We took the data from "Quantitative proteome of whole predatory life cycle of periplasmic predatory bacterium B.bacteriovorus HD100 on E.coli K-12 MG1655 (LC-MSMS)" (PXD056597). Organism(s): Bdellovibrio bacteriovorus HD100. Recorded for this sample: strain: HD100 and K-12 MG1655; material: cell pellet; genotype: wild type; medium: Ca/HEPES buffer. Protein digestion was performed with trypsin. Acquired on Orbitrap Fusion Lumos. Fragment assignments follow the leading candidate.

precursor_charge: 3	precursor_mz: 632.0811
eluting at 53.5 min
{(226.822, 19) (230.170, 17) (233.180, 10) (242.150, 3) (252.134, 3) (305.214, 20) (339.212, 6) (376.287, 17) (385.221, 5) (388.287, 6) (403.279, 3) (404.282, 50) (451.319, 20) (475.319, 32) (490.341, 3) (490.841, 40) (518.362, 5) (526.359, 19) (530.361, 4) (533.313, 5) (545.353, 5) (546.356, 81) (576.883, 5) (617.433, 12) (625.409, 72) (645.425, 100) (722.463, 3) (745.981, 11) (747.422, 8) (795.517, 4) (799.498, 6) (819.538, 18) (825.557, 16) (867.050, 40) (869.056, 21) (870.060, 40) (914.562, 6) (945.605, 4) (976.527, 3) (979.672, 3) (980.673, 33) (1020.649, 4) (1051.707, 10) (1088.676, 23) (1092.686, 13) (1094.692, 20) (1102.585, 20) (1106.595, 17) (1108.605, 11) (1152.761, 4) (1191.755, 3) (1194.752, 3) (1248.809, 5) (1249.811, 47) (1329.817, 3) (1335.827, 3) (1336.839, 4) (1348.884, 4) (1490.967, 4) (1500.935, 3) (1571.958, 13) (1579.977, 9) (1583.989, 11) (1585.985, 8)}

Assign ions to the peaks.
242.150 is internal AAV, 305.214 is intact tag, 376.287 is a1, 404.282 is b1, 451.319 is y1, 475.319 is b2, 490.841 is y3++, 518.362 is a3, 526.359 is y4++, 530.361 is internal PK[TMTpro], 546.356 is b3, 576.883 is y5++, 617.433 is a4, 625.409 is y6++, 645.425 is b4, 722.463 is b9++, 745.981 is y9++, 799.498 is internal PTAPK[TMTpro], 914.562 is b7, 980.673 is y3, 1051.707 is y4, 1152.761 is y5, 1249.811 is y6, 1348.884 is y7, 1490.967 is y9

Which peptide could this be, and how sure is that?
[TMTpro]-VAAVPTAPK[TMTpro]K[TMTpro]
Match confidence: 0.99
Could also be: none close

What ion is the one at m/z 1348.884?
m/z: 1348.884 | Ion: y7 | Description: the last 7 residues (VPTAPKK), charge 1+